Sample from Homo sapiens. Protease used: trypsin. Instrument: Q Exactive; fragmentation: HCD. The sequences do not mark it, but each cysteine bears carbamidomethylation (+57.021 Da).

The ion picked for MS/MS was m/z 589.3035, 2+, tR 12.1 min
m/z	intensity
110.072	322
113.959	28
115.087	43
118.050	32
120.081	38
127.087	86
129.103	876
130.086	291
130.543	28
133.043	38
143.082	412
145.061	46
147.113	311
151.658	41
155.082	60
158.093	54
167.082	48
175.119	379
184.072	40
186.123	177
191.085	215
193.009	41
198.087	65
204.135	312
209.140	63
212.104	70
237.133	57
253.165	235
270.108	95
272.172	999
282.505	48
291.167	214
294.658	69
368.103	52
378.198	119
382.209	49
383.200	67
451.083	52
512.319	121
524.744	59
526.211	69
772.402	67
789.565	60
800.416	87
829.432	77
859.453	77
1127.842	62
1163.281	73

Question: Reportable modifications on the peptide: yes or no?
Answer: No, nothing to report.

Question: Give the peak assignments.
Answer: {"147.113": "y1", "204.135": "y2", "291.167": "y3", "378.198": "y4", "512.319": "b4", "800.416": "b6", "129.103": "y1-H2O", "130.086": "y1-NH3", "186.123": "y2-H2O", "253.165": "b2-NH3", "382.209": "b3-NH3", "133.043": "immonium C(cam)"}

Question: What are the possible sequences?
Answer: LRELCQSSGK [0.99]

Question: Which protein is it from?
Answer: F-box only protein 21 (FBXO21, O94952), residues 62 to 71.

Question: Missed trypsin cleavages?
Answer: 1, namely after R2.